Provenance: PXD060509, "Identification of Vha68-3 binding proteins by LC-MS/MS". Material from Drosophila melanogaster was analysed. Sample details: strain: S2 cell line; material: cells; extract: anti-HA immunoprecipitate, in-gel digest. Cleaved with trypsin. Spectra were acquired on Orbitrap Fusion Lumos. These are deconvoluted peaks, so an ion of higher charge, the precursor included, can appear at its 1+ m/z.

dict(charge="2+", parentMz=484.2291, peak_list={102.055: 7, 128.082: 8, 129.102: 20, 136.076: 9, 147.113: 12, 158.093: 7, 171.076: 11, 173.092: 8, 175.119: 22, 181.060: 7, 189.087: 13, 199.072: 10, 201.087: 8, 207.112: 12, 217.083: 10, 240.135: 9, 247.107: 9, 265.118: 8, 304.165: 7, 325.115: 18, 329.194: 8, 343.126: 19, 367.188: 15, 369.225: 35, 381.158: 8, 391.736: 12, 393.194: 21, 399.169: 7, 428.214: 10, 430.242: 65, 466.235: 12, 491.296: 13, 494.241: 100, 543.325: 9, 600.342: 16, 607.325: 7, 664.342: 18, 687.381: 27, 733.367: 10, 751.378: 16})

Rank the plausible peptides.
ESSGITAM[Oxidation]R (99%)

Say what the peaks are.
| m/z | ion |
|---|---|
| 175.119 | y1 |
| 393.194 | y3 |
| 494.241 | y4 |
| 607.325 | y5 |
| 304.165 | y5(2+) |
| 664.342 | y6 |
| 751.378 | y7 |
| 217.083 | b2 |
| 158.093 | y1-NH3 |
| 329.194 | y3-CH4SO |
| 430.242 | y4-CH4SO |
| 543.325 | y5-CH4SO |
| 687.381 | y7-CH4SO |
| 733.367 | y7-H2O |
| 367.188 | y7-H2O(2+) |
| 199.072 | b2-H2O |
| 343.126 | b4-H2O |
| 102.055 | a1 |
| 189.087 | a2 |
| 173.092 | internal TA |

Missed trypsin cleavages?
No missed sites.